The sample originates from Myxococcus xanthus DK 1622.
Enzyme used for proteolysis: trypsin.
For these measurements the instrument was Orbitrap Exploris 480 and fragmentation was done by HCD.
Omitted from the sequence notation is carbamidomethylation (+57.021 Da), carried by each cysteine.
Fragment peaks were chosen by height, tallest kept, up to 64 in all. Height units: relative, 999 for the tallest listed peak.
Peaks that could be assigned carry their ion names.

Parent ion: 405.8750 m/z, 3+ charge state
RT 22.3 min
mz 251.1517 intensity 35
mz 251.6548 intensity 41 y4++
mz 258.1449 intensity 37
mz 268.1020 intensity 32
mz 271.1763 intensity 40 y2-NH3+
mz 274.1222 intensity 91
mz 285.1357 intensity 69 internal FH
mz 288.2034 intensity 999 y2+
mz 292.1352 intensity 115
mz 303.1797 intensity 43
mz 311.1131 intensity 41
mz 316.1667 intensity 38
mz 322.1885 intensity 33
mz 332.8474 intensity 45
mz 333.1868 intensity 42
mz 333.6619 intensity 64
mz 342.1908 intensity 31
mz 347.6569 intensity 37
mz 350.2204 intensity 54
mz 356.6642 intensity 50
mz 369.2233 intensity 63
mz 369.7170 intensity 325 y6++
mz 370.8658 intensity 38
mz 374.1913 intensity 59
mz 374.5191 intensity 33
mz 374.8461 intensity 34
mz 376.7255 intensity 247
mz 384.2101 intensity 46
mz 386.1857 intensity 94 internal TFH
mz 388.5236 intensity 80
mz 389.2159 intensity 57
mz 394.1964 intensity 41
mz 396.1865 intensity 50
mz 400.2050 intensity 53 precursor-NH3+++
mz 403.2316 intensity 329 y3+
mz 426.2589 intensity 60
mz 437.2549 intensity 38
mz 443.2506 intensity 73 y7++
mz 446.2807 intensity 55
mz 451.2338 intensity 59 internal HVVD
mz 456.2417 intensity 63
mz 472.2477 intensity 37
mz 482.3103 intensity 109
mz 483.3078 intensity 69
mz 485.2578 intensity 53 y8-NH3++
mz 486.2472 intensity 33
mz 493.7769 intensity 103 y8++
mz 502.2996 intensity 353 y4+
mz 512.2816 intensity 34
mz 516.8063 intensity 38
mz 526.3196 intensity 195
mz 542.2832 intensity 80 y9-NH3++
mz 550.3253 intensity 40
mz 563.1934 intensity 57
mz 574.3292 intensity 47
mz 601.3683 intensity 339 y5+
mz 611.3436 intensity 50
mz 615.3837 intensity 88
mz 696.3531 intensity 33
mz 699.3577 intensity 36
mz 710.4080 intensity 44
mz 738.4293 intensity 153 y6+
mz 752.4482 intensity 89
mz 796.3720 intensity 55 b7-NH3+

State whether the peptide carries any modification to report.
No, nothing to report.

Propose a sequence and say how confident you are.
DNTFHVVDLR
P(correct): 99%
Next best: none

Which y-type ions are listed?
y2, y3, y4, y5, y6, y7 and y8.

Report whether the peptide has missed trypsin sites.
No, none.